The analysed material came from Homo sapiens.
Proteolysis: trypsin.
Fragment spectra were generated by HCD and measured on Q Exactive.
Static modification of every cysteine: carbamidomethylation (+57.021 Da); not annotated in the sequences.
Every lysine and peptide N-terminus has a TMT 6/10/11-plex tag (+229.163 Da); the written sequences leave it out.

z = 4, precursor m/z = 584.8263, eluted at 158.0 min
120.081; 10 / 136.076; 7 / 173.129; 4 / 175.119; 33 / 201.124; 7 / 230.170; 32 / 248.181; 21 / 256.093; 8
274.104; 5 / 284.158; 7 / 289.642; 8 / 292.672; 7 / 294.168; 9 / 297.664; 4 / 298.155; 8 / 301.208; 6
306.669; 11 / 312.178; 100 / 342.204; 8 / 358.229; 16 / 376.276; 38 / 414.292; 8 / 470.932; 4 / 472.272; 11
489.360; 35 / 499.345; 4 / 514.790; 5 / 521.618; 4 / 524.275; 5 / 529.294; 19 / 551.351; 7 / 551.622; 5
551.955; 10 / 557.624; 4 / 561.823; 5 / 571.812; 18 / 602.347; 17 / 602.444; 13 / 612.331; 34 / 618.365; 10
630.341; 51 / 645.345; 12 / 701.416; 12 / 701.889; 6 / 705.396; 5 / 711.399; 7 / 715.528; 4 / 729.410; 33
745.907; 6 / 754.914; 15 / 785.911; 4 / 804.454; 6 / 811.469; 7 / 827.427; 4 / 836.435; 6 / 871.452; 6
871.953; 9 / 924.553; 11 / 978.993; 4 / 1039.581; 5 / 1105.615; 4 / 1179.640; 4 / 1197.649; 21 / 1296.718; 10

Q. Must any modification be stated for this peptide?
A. The answer is no.

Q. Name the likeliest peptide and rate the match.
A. QNGTVVGTDIAELLLRDHR
Conf.: 99%

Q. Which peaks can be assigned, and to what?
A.
173.129 → int TV-CO
175.119 → y1
201.124 → int TV
230.170 → cleaved tag
256.093 → int GTD-H2O
274.104 → int GTD
294.168 → y2-H2O
312.178 → y2
358.229 → b1
472.272 → b2
529.294 → b3
561.823 → y9++
602.347 → a4
612.331 → b4-H2O
618.365 → y10++
630.341 → b4
701.416 → a5
711.399 → b5-H2O
729.410 → b5
745.907 → y13-H2O++
754.914 → y13++
804.454 → y14++
1105.615 → y9-NH3